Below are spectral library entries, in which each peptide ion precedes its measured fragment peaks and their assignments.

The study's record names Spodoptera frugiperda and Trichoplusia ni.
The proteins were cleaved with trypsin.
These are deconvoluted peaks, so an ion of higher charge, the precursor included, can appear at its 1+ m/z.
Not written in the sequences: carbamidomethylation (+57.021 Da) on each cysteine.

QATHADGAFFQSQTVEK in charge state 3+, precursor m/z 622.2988
> 120.0811 -- 100 "imm F"
> 121.3602 -- 3
> 130.0876 -- 4 "y1-NH3"
> 134.6196 -- 4
> 145.6542 -- 4
> 147.1125 -- 7 "y1"
> 165.1028 -- 7
> 199.7833 -- 4
> 258.1448 -- 5 "y2-H2O"
> 332.1470 -- 8 "b7-H2O++"
> 357.1644 -- 4
> 375.2303 -- 5 "y3"
> 382.3343 -- 4
> 401.7104 -- 5
> 476.2746 -- 7 "y4"
> 509.2347 -- 7
> 536.2809 -- 4
> 631.3014 -- 6
> 664.2729 -- 8 "b7-NH3"
> 681.2875 -- 6 "b7"
> 691.3615 -- 65 "y6"
> 734.3217 -- 17 "b8-H2O"
> 735.3124 -- 34 "b8-NH3"
> 752.3352 -- 56 "b8"
> 778.8613 -- 5
> 802.3925 -- 43 "y7-NH3"
> 819.4196 -- 26 "y7"
> 881.3919 -- 8 "b9-H2O"
> 882.3755 -- 17 "b9-NH3"
> 899.4023 -- 49 "b9"
> 966.4835 -- 34 "y8"
> 1046.4663 -- 7 "b10"
> 1206.3513 -- 6
> 1242.6251 -- 28
> 1684.2532 -- 5
Confidence: 99%